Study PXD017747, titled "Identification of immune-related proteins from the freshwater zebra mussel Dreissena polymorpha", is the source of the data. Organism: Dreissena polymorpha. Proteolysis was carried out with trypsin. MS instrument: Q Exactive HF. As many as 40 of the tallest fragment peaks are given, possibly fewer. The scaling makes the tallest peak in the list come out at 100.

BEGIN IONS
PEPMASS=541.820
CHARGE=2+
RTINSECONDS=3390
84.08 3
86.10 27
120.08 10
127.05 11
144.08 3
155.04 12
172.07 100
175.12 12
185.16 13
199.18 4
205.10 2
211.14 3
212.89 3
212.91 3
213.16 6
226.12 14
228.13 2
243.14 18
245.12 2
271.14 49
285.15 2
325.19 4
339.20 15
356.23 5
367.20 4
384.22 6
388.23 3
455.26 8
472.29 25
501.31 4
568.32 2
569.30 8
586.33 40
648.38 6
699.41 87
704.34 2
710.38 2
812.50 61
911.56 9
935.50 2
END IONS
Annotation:
m/z 172.07: b2
m/z 699.41: y6
m/z 812.50: y7
m/z 271.14: b3
m/z 586.33: y5
m/z 86.10: imm L/I
m/z 472.29: y4
m/z 243.14: a3
m/z 185.16: VI-CO internal
m/z 175.12: y1
m/z 155.04: b2-NH3
m/z 911.56: y8
m/z 455.26: y4-NH3
m/z 569.30: y5-NH3
m/z 213.16: VI internal
m/z 384.22: b4
m/z 356.23: a4
m/z 325.19: INP internal
m/z 367.20: b4-NH3
m/z 144.08: a2
m/z 211.14: PL internal
m/z 285.15: y5-NH3 2+
m/z 228.13: IN internal
m/z 568.32: y5-H2O
m/z 245.12: y2-NH3
Candidate: GNVIINPLSR
P(correct): 0.99
Modifications: none
Molecular formula: C47H83N15O14
Calculated mass: 1081.6244 Da
Intensity explained: 86%
Bonds covered: 6 of 9
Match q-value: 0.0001
Protein match: Uncharacterized protein (DPMN_105037, A0A9D4HGB3)
Location: 372-381
Precursor neutral mass: 1081.625 Da
Order not fixed by the main ion series: G1-N2, P7-S9